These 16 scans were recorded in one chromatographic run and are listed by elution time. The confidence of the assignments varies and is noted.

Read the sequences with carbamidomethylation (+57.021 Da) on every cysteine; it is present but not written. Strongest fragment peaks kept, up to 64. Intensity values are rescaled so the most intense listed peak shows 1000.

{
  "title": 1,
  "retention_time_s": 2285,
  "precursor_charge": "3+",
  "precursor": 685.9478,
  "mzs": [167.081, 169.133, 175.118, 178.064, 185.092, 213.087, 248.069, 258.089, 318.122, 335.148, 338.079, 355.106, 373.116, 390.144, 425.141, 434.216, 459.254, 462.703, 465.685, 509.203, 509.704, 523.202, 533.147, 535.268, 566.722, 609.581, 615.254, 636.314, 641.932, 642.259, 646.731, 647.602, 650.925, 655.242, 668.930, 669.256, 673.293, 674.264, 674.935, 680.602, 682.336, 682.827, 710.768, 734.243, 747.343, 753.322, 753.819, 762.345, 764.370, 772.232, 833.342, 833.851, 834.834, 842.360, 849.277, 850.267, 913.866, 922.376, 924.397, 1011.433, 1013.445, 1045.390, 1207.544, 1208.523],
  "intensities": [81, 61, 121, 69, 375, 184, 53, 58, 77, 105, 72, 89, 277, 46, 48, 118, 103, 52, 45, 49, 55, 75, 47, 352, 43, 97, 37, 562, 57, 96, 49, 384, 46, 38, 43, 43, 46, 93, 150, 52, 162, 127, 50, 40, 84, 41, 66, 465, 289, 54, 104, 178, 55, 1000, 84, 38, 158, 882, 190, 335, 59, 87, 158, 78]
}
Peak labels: [(175.118, "y1"), (335.148, "y2"), (434.216, "y3"), (535.268, "y4"), (636.314, "y5"), (764.370, "y6"), (924.397, "y7"), (462.703, "y7(2+)"), (1011.433, "y8"), (1207.544, "y10"), (682.336, "y11(2+)"), (762.345, "y12(2+)"), (842.360, "y13(2+)"), (922.376, "y14(2+)"), (615.254, "y14(3+)"), (647.602, "y15(3+)"), (213.087, "b2"), (373.116, "b3"), (533.147, "b4"), (849.277, "b6"), (425.141, "b6(2+)"), (1045.390, "b8"), (523.202, "b8(2+)"), (566.722, "b9(2+)"), (646.731, "b10(2+)"), (710.768, "b11(2+)"), (318.122, "y2-NH3"), (747.343, "y6-NH3"), (833.851, "y13-NH3(2+)"), (913.866, "y14-NH3(2+)"), (355.106, "b3-H2O"), (185.092, "a2"), (248.069, "SC internal"), (258.089, "PC internal"), (390.144, "CQT internal"), (673.293, "PVSCQT internal")]
Call: DPCCCRPVSCQTTVCR (confidence 99%)
Mods: only the fixed ones
Formula: C77H130N28O28S5
Calculated monoisotopic mass: 2054.8213 Da
Mass error: +0.1 ppm

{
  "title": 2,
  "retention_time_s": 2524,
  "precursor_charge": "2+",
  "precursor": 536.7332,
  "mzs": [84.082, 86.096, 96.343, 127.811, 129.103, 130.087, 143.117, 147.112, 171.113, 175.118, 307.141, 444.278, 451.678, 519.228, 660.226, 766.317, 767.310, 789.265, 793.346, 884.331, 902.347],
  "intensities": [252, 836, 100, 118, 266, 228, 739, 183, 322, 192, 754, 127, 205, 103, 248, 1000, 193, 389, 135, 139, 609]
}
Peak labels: [(147.112, "y1"), (307.141, "y2"), (660.226, "y5"), (789.265, "y6"), (902.347, "y7"), (451.678, "y7(2+)"), (171.113, "b2"), (766.317, "b7"), (129.103, "y1-H2O"), (130.087, "y1-NH3"), (884.331, "y7-H2O"), (143.117, "a2"), (84.082, "immonium K-NH3"), (86.096, "immonium L/I")]
Call: GLLESEDCK with a sodium ion in place of a proton (+21.982 Da); the site is not settled (confidence 90%)

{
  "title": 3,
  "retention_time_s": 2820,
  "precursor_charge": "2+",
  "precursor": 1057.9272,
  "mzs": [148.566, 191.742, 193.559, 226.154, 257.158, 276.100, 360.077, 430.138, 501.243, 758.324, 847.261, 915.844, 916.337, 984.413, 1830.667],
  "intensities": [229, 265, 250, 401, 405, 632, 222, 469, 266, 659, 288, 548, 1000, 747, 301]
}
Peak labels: [(276.100, "y2"), (501.243, "y4"), (758.324, "y6"), (984.413, "y8"), (1830.667, "y15"), (915.844, "y15(2+)"), (226.154, "PK internal"), (916.337, "y15(2+)+i")]
Call: VGGAPGCDQCEPEPCPKPC (confidence 90%)
Mods: only the fixed ones
Formula: C84H131N25O31S4
Calculated monoisotopic mass: 2113.8326 Da
Mass error: +3.4 ppm

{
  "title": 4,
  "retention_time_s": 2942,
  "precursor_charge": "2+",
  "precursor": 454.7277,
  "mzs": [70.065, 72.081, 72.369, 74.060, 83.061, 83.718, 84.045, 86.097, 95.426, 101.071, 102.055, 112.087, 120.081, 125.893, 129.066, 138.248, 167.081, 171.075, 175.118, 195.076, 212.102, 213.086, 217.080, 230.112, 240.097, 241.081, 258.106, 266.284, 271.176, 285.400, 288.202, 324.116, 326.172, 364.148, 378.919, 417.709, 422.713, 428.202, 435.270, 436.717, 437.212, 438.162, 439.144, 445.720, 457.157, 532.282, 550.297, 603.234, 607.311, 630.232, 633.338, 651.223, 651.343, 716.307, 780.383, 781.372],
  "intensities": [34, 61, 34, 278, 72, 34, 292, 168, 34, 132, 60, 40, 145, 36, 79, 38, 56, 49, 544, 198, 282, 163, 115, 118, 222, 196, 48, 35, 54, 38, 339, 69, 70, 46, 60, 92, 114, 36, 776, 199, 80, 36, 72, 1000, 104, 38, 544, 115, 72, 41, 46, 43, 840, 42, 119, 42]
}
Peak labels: [(175.118, "y1"), (288.202, "y2"), (435.270, "y3"), (550.297, "y4"), (651.343, "y5"), (326.172, "y5(2+)"), (780.383, "y6"), (258.106, "b2"), (271.176, "y2-NH3"), (532.282, "y4-H2O"), (633.338, "y5-H2O"), (240.097, "b2-H2O"), (241.081, "b2-NH3"), (457.157, "b4-NH3"), (603.234, "b5-H2O"), (101.071, "a1"), (230.112, "a2"), (445.720, "precursor-H2O(2+)"), (217.080, "TD internal"), (364.148, "TDF internal"), (74.060, "immonium T"), (84.045, "immonium E-H2O"), (86.097, "immonium L/I"), (102.055, "immonium E"), (112.087, "immonium R-NH3"), (120.081, "immonium F")]
Call: QETDFLR (confidence 99%)
Mods: none
Formula: C39H61N11O14
Calculated monoisotopic mass: 907.4399 Da
Mass error: +1.0 ppm

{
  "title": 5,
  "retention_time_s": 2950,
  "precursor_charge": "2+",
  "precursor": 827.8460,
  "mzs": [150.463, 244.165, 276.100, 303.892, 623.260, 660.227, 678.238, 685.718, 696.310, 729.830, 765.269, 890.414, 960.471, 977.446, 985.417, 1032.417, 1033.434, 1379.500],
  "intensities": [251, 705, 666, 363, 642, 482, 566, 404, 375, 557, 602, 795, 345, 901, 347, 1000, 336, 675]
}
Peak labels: [(678.238, "y6"), (765.269, "y7"), (1032.417, "y10"), (623.260, "b5"), (890.414, "b8"), (977.446, "b9"), (660.227, "y6-H2O")]
Call: KNCGYPGISPEDCAS (confidence 60%)

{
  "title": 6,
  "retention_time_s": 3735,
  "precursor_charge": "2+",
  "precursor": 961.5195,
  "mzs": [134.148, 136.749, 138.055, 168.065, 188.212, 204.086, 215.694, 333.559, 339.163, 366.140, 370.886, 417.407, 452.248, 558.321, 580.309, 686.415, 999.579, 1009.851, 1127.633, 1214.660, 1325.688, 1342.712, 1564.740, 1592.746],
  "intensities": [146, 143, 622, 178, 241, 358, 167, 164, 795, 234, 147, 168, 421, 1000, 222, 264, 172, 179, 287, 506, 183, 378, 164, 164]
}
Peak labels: [(558.321, "y6"), (686.415, "y7"), (999.579, "y10"), (1127.633, "y12"), (1214.660, "y13"), (1342.712, "y14"), (339.163, "b3"), (452.248, "b4"), (580.309, "b5"), (1325.688, "y14-NH3")]
Call: Q(-nh3)VQLQQSGAELAKPGASVK (confidence 15%); alternatively QVQ(-nh3)LQQSGAELAKPGASVK (confidence 15%)

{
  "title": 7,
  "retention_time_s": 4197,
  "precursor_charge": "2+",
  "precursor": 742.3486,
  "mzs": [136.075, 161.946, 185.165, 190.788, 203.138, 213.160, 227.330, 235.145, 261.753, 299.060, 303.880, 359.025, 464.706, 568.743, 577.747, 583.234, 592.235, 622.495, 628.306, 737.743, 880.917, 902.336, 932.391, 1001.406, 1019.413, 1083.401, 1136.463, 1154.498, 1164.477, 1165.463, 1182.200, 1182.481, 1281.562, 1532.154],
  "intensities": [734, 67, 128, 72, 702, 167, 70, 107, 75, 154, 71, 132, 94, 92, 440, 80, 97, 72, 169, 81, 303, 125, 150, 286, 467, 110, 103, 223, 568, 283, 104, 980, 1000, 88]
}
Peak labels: [(203.138, "y2"), (628.306, "b5"), (932.391, "b8"), (1019.413, "b9"), (1182.481, "b10"), (1281.562, "b11"), (1001.406, "b9-H2O"), (1164.477, "b10-H2O"), (235.145, "a2"), (185.165, "VL-CO internal"), (213.160, "VL internal"), (136.075, "immonium Y")]
Call: VYDLHGSCSYVLA (confidence 90%)
Mods: only the fixed ones
Formula: C66H98N16O21S
Calculated monoisotopic mass: 1482.6813 Da
Mass error: +0.9 ppm

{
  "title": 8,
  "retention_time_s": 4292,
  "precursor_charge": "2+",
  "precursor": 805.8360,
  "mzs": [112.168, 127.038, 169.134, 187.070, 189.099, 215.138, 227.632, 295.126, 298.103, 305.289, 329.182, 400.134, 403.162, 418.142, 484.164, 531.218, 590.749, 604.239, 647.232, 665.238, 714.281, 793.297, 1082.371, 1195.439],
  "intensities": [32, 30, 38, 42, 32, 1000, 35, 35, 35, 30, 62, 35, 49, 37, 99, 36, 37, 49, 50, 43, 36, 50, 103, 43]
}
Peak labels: [(215.138, "y2"), (329.182, "y3"), (665.238, "b6"), (793.297, "b7"), (1082.371, "b9"), (298.103, "b3-H2O"), (484.164, "b5-H2O"), (647.232, "b6-H2O"), (187.070, "DA internal"), (403.162, "CEI internal"), (531.218, "QCEI internal")]
Call: EDAGEYQCEISNPV (confidence 90%)
Mods: only the fixed ones
Formula: C66H99N17O28S
Calculated monoisotopic mass: 1609.6566 Da
Mass error: +0.5 ppm

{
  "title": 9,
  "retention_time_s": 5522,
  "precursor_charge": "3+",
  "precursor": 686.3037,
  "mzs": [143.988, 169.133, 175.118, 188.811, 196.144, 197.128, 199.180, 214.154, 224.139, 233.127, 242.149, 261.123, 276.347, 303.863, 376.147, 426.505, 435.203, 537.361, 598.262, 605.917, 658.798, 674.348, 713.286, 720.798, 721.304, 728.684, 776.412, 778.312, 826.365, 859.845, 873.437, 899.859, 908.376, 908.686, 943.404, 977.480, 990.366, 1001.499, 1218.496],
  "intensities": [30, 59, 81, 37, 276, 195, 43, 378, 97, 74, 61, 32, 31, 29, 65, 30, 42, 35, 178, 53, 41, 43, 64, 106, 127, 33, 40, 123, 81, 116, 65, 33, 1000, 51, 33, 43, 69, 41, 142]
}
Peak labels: [(175.118, "y1"), (435.203, "y3"), (598.262, "y4"), (713.286, "y5"), (826.365, "y6"), (720.798, "y11(2+)"), (778.312, "y12(2+)"), (859.845, "y13(2+)"), (908.376, "y14(2+)"), (605.917, "y14(3+)"), (242.149, "b2"), (899.859, "y14-NH3(2+)"), (224.139, "b2-H2O"), (214.154, "a2"), (233.127, "PY-CO internal"), (261.123, "PY internal"), (376.147, "PYD internal"), (721.304, "y11(2+)+i")]
Call: QIPYDVQYSDIDYMER, carrying a sodium ion in place of a proton (+21.982 Da) at an undetermined site (confidence 90%)

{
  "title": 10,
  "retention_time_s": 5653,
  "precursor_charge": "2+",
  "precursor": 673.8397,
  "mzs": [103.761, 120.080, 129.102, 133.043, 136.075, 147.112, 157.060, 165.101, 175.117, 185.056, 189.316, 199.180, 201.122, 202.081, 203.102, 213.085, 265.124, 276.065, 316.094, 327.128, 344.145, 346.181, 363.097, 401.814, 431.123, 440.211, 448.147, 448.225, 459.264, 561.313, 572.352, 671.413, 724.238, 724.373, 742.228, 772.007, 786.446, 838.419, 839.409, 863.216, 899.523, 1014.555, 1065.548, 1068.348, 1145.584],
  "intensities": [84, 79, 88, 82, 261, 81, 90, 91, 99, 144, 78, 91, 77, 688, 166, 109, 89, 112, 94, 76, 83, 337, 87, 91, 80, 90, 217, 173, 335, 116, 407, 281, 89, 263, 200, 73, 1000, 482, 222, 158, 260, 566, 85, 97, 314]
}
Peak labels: [(175.117, "y1"), (346.181, "y4"), (459.264, "y5"), (572.352, "y6"), (671.413, "y7"), (786.446, "y8"), (899.523, "y9"), (1014.555, "y10"), (1145.584, "y11"), (202.081, "b2"), (448.147, "b4"), (185.056, "b2-NH3"), (316.094, "b3-NH3"), (431.123, "b4-NH3"), (344.145, "DID internal")]
Call: SNMDIDVILGGGR (confidence 99%)
Mods: none
Formula: C55H95N17O20S
Calculated monoisotopic mass: 1345.6660 Da
Mass error: -0.9 ppm

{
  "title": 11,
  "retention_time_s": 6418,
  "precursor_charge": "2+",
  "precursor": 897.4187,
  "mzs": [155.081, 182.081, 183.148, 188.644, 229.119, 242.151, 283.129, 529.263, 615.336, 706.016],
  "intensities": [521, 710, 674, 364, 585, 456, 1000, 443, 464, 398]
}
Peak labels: [(182.081, "y1"), (283.129, "y2"), (242.151, "b2"), (529.263, "b5"), (155.081, "GP internal"), (229.119, "DL internal")]
Call: IQATDLDGDEWGPITY (confidence 90%)
Mods: none
Formula: C80H116N18O29
Calculated monoisotopic mass: 1792.8156 Da
Mass error: +4.1 ppm

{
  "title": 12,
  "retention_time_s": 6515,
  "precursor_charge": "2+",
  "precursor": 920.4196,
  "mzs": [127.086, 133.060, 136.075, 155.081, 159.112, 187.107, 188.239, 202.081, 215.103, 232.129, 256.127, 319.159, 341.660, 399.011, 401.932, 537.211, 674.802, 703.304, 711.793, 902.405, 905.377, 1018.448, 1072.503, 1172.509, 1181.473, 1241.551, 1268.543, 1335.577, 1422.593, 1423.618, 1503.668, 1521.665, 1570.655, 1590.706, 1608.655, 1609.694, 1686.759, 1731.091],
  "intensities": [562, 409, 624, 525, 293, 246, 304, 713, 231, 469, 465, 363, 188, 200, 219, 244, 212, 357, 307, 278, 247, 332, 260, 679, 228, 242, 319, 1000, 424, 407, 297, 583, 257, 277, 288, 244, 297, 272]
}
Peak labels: [(232.129, "y2"), (319.159, "y3"), (155.081, "b2"), (1172.509, "b10"), (1335.577, "b11"), (1422.593, "b12"), (711.793, "b12(2+)"), (1521.665, "b13"), (215.103, "y2-NH3"), (1503.668, "b13-H2O"), (1590.706, "b14-H2O"), (127.086, "a2"), (159.112, "SV-CO internal"), (187.107, "SV internal"), (202.081, "SN internal"), (136.075, "immonium Y")]
Call: GPPCYFAHELYSVSNV (confidence 90%)
Mods: only the fixed ones
Formula: C84H118N20O25S
Calculated monoisotopic mass: 1838.8298 Da
Mass error: -2.8 ppm

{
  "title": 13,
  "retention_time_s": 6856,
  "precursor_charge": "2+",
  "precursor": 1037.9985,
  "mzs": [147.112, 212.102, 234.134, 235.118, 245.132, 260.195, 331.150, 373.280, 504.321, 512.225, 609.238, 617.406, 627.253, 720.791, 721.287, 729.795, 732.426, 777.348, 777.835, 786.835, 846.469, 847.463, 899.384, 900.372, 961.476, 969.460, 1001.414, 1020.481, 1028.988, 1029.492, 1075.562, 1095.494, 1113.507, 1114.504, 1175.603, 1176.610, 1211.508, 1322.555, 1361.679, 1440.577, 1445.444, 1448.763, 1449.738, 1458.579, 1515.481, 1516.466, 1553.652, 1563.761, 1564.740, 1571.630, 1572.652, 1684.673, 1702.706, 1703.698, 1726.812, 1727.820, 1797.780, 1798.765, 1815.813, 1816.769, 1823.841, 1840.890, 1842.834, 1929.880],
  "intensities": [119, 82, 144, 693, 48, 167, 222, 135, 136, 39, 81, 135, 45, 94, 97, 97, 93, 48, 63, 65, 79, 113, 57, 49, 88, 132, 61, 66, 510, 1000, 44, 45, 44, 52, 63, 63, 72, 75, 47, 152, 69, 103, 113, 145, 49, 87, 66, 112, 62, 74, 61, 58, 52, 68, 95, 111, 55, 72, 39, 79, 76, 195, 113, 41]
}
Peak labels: [(147.112, "y1"), (260.195, "y2"), (373.280, "y3"), (504.321, "y4"), (617.406, "y5"), (732.426, "y6"), (847.463, "y7"), (1075.562, "y9"), (1176.610, "y10"), (1449.738, "y12"), (1563.761, "y13"), (1726.812, "y14"), (1840.890, "y15"), (969.460, "y16(2+)"), (235.118, "b2"), (512.225, "b4"), (899.384, "b7"), (1113.507, "b9"), (1458.579, "b12"), (729.795, "b12(2+)"), (1702.706, "b14"), (1815.813, "b15"), (1823.841, "y15-NH3"), (331.150, "b3-H2O"), (609.238, "b5-NH3"), (1095.494, "b9-H2O"), (1211.508, "b10-NH3"), (1440.577, "b12-H2O"), (720.791, "b12-H2O(2+)"), (721.287, "b12-NH3(2+)"), (1553.652, "b13-H2O"), (777.348, "b13-H2O(2+)"), (777.835, "b13-NH3(2+)"), (1684.673, "b14-H2O"), (1797.780, "b15-H2O"), (1798.765, "b15-NH3"), (1028.988, "precursor-H2O(2+)"), (1029.492, "precursor-NH3(2+)"), (212.102, "PN internal"), (245.132, "IM internal"), (1114.504, "b9+i"), (1703.698, "b14+i"), (1727.820, "y14+i")]
Call: HPNYNSWTLDN(deam)DIMLIK (confidence 90%); alternatively HPNYN(deam)SWTLDNDIMLIK (confidence 5%)
Mods: deamidation on N11
Formula: C93H139N23O29S
Calculated monoisotopic mass: 2073.9830 Da
Mass error: -0.3 ppm

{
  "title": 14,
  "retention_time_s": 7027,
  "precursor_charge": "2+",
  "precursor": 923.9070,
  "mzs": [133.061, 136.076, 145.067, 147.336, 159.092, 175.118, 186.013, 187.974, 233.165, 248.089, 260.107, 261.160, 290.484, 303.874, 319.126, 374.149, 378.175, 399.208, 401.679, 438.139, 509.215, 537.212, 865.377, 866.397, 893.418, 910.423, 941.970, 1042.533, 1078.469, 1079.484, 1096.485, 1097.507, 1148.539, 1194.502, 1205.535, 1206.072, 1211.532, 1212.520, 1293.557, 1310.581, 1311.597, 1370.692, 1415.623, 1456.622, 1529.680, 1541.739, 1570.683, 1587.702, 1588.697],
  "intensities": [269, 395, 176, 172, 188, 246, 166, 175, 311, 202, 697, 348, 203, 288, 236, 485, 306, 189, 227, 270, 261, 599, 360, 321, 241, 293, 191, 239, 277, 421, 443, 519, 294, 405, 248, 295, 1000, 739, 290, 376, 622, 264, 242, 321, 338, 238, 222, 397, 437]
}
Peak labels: none made
Call: unidentified

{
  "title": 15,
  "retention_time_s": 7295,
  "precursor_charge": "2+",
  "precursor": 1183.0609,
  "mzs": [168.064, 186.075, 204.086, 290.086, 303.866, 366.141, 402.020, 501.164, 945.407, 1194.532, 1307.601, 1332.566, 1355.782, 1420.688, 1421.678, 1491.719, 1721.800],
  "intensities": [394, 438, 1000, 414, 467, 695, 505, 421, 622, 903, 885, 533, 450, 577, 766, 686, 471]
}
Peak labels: [(1194.532, "y11"), (1307.601, "y12"), (1420.688, "y13"), (1491.719, "y14"), (945.407, "b9")]
Call: SDSQDLDLAILDSVM(ox)GQLDASR (confidence 60%)

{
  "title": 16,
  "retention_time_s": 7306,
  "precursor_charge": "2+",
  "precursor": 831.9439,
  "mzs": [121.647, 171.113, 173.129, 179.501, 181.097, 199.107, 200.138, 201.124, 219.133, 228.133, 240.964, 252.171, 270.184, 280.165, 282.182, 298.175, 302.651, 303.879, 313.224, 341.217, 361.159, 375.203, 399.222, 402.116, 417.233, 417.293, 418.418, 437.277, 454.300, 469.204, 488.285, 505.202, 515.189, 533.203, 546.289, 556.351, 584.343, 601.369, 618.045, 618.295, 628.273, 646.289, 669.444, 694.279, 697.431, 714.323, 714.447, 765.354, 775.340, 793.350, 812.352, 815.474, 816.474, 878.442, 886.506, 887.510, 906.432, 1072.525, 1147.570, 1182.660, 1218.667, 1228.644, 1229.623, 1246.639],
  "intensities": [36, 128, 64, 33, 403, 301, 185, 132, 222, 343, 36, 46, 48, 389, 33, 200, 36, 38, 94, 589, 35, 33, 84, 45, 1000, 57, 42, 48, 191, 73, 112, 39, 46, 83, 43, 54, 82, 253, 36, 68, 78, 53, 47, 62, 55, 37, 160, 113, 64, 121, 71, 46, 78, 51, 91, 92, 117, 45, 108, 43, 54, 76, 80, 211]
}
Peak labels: [(219.133, "y2"), (417.233, "y4"), (228.133, "b2"), (341.217, "b3"), (454.300, "b4"), (601.369, "b5"), (714.447, "b6"), (886.506, "b8"), (1147.570, "b11"), (1246.639, "b12"), (201.124, "y2-H2O"), (399.222, "y4-H2O"), (437.277, "b4-NH3"), (584.343, "b5-NH3"), (697.431, "b6-NH3"), (1228.644, "b12-H2O"), (1229.623, "b12-NH3"), (200.138, "a2"), (313.224, "a3"), (171.113, "LG internal"), (181.097, "PT-H2O internal"), (199.107, "PT internal"), (280.165, "VPT-H2O internal"), (298.175, "VPT internal"), (887.510, "b8+i")]
Call: NLIIFLGDGM(ox)GVPTVT (confidence 98%)
Mods: oxidation on M10
Formula: C75H123N17O23S
Calculated monoisotopic mass: 1661.8698 Da
Mass error: +2.0 ppm

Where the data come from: Study of how the source of dietary protein changes gut microbiota composition and function in mice, using metaproteomics of fecal samples. Conventional and germ-free C57BL/6J mice were fed a series of defined diets (soy, casein, brown rice, yeast, pea, egg white protein at 20% or 40%) for one week each, with feces collected at the end of each week. Recorded for this sample: strain: C57BL/6J; material: feces; treatment: 20% casein protein diet. The enzyme used for digestion was trypsin. Instrument: Q Exactive HF; fragmentation: HCD.